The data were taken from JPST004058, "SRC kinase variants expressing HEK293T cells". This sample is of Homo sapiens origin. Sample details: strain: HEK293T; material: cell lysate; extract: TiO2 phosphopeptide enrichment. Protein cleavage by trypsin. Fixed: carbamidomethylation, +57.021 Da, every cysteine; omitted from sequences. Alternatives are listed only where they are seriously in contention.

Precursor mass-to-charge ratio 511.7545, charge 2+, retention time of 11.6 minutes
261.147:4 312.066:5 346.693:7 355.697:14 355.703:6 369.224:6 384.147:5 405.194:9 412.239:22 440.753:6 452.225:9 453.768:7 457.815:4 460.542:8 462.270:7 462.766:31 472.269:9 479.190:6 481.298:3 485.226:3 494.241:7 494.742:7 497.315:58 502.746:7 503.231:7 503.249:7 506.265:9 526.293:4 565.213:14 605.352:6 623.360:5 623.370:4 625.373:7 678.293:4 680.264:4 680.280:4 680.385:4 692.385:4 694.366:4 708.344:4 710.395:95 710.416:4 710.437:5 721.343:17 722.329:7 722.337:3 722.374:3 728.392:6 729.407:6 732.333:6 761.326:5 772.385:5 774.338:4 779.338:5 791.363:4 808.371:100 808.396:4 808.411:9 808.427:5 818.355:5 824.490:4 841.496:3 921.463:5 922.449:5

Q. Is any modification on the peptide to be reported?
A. Yes, record phosphorylation on S5.

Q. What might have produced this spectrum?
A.
  TLSGS(+79.97)PRPK, probability 99%

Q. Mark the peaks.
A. 808.371 = y7; 710.395 = y7-H3PO4; 497.315 = y4; 462.766 = prec-H3PO4++; 412.239 = y8-H3PO4++; 721.343 = y6; 452.225 = y8-H2O++; 503.249 = prec-NH3++; 502.746 = prec-H2O++; 355.703 = y7-H3PO4++; 623.360 = y6-H3PO4; 779.338 = b7; 921.463 = y8; 761.326 = b7-H2O